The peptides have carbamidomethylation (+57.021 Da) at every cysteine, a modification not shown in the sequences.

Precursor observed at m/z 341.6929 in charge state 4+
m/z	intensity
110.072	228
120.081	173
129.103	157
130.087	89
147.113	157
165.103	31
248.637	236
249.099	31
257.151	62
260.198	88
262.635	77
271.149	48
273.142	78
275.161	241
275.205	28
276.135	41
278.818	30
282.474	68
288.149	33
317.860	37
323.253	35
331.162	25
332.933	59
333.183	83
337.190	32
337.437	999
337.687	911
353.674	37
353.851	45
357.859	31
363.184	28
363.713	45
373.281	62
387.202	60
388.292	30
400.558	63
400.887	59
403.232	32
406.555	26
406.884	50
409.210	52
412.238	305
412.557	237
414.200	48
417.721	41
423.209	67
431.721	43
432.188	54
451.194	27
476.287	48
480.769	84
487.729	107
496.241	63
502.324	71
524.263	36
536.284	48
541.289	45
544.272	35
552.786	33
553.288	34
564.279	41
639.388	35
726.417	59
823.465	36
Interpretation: KFQHPSHELLK (prob. 0.99)
Formula: C63H98N18O16 | Intensity explained: 78% | Backbone bonds with an ion: 9 of 10 | Residues the ladder does not order: F2-Q3
Peaks accounted for:
147.113  y1 +K
260.198  y2 +L
373.281  y3 +L
502.324  y4 +E
639.388  y5 +H
726.417  y6 +S
363.713  y6 2+
823.465  y7 +P
412.238  y7 2+
275.161  y7 3+
480.769  y8 2+ +H
412.557  y10 3+ +FQ
541.289  b4
271.149  b4 2+
431.721  b7 2+ +PSH
288.149  b7 3+
496.241  b8 2+ +E
331.162  b8 3+
552.786  b9 2+ +L
406.555  b10 3+ +L
129.103  y1-H2O
130.087  y1-NH3
403.232  y7-H2O 2+
536.284  y9-NH3 2+
387.202  b3-NH3
524.263  b4-NH3
262.635  b4-NH3 2+
423.209  b7-NH3 2+
487.729  b8-NH3 2+
544.272  b9-NH3 2+
337.190  precursor-H2O 4+
337.437  precursor-NH3 4+
276.135  int(FQ)
451.194  int(PSHE)
564.279  int(PSHEL)
110.072  H immonium
120.081  F immonium
337.687  precursor-NH3 4+ isotope
553.288  b9 2+ isotope

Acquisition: The sample derives from Homo sapiens. MS/MS fragmentation: HCD.